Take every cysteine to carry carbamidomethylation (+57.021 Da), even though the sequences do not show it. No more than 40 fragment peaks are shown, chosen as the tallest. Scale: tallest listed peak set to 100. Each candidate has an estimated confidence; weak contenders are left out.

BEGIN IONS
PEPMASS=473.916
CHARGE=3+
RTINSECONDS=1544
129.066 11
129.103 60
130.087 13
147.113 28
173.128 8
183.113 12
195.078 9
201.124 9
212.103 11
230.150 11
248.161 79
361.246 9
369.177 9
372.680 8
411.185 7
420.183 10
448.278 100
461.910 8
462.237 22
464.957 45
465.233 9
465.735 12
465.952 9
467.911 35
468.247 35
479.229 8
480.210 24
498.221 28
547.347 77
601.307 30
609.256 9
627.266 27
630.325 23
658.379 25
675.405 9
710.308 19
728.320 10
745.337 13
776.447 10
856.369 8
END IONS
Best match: QEKEETQVSITK
Match probability: 99%
Chemical formula: C59H102N16O24 | Calculated monoisotopic mass: 1418.7253 Da | Share of listed intensity explained: 68% | Bond coverage: 7 of 11 | Taxon: Homo sapiens | Measured neutral mass: 1418.726 Da | Order not fixed by the main ion series: Q1-E5
Peak assignments:
y1 147.113
y2 248.161
y3 361.246
y4 448.278
y5 547.347
y6 675.405
y7 776.447
b6 745.337
y1-H2O 129.103
y1-NH3 130.087
y2-H2O 230.150
y6-NH3 658.379
b3-NH3 369.177
b4-NH3 498.221
b5-NH3 627.266
b7-NH3 856.369
prec-H2O³⁺ 467.911
int(SI-CO) 173.128
int(SI-H2O) 183.113
int(SI) 201.124
prec-H2O³⁺ iso1 468.247

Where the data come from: The sample was sourced from Homo sapiens. Enzymatic digestion was performed using trypsin. Spectra were acquired by HCD fragmentation.